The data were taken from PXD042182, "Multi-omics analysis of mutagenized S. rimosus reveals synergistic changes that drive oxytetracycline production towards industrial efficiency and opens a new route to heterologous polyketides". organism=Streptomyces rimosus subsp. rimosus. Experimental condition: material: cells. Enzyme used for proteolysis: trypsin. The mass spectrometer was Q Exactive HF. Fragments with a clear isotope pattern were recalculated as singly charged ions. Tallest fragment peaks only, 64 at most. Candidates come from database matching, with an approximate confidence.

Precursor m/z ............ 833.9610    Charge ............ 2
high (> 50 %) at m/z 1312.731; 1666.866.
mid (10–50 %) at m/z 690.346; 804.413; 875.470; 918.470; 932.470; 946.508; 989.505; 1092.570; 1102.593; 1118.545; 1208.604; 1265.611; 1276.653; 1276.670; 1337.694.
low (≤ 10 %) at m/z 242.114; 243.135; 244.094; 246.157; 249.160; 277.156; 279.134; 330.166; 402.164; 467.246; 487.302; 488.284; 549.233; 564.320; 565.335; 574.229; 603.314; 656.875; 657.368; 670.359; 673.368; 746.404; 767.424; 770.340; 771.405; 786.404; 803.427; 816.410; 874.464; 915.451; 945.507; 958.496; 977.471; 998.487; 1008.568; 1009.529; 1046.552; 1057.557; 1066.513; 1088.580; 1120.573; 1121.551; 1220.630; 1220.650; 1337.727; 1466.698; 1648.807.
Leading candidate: [Carbamidomethyl]-SPIPLLAFTPEPATR
Est. probability: 0.70
Lower-ranked matches: something else - 0.30
Precursor neutral mass: 1665.907 Da
Ions assigned: 670.36 y6, 771.41 y7, 918.47 y8, 989.51 y9, 1102.59 y10, 1312.73 y12, 656.88 y12^2+, 242.11 b2, 565.34 b5